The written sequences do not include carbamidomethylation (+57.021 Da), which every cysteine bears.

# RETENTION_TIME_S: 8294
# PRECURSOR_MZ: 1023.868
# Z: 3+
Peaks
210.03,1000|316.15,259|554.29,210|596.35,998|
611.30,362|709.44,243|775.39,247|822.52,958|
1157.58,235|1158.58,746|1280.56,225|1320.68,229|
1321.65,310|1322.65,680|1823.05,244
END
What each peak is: {"y6": 596.35, "y7": 709.44, "y8": 822.52, "b3": 316.15, "b12": 1280.56, "b26++": 1321.65}
Peptide candidates:
- SEVVGYMGDDNLAKALEGADLVIIPAGVPR | 60%

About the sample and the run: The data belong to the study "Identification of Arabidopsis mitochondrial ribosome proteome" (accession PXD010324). This one is from Arabidopsis thaliana. Recorded for this sample: material: purified mitochondria from flowers; dose: 100 mM KCl. Proteins were cut into peptides with trypsin. Mass spectrometer used: Q Exactive.